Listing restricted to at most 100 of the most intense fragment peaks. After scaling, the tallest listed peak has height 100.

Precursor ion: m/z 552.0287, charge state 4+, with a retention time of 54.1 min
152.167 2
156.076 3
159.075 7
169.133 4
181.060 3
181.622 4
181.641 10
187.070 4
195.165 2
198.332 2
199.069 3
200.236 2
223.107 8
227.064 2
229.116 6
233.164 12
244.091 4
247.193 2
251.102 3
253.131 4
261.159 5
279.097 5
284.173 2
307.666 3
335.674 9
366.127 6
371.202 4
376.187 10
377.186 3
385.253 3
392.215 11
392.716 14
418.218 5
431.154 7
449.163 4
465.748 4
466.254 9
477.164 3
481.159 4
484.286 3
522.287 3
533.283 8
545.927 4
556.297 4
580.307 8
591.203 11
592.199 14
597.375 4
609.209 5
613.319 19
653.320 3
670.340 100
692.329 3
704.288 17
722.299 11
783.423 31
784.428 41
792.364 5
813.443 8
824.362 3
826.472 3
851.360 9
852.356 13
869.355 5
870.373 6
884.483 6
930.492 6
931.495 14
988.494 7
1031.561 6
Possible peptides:
* GESYAGHYIPVFASEILSHK - 90%
Mods: none
Bond coverage: 8 of 19
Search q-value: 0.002
Protein: Carboxypeptidase Y (PRC1, P00729)
Residues: 255-274
Protein's organism: Saccharomyces cerevisiae
Termini: one end was not made by the enzyme
Peak annotations:
159.075	a2
187.070	b2
284.173	y2
371.202	y3
484.286	y4
597.375	y5
813.443	y7
884.483	y8
1031.561	y9

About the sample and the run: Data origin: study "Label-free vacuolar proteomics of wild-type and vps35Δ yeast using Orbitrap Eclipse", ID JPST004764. The sample originates from Saccharomyces cerevisiae. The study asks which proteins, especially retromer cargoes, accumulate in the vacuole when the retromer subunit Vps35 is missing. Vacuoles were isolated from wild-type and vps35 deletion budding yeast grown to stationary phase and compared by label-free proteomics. Sample conditions: strain: BY4741; material: isolated vacuoles; genotype: wild type; time: stationary phase. Proteolytic enzyme: trypsin. For these measurements the instrument was Orbitrap Eclipse and fragmentation was done by HCD.